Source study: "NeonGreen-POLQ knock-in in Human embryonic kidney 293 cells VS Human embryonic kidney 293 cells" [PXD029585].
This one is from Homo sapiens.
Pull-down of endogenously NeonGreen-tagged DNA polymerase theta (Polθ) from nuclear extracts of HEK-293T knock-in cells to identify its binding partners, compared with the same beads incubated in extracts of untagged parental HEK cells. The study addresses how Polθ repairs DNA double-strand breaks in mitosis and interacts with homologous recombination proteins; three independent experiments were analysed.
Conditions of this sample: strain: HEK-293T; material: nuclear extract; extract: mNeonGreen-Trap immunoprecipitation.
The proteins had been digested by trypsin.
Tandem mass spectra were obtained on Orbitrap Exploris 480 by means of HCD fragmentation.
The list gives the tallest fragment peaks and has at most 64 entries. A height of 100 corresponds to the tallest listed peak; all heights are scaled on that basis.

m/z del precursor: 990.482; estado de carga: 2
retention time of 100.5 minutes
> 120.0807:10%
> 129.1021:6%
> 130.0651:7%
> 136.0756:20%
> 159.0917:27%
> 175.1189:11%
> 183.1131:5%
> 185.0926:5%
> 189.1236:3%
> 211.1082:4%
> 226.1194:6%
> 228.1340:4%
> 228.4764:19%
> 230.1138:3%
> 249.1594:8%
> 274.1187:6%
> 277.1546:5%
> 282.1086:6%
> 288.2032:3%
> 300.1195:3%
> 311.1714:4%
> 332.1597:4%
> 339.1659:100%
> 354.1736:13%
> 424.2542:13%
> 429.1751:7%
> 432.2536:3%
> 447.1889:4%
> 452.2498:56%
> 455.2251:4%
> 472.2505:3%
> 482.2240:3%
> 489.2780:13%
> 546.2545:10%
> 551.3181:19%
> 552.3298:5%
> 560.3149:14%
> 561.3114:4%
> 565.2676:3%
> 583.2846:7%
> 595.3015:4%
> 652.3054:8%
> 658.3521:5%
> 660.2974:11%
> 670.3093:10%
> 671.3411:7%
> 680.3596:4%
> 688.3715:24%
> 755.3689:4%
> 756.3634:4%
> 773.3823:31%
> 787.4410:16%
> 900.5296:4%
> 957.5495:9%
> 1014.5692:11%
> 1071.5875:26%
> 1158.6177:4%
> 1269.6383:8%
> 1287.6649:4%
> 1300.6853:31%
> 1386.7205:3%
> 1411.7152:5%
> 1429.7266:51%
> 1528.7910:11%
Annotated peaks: y(2) +LG 189.1236, b(3) +DPS 300.1195, b(4) +F 447.1889, b(5) +V 546.2545, b(6) +N 660.2974, b(7) +I 773.3823, b(3)-H2O 282.1086, b(4)-H2O 429.1751, b(7)-H2O 755.3689, b(7)-NH3 756.3634, a(2) 185.0926, imm. F 120.0807, imm. Y 136.0756, imm. W 159.0917
Top candidate: DPSFVNIPQQTQSWYLG
Est. probability: 0.90
Calculated monoisotopic mass: 1978.9425 Da; Intensity explained: 19%; Cleavages seen: 6 of 16; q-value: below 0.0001; From protein: Nuclear factor 1 A-type (NFIA, Q12857); Protein positions: 493-509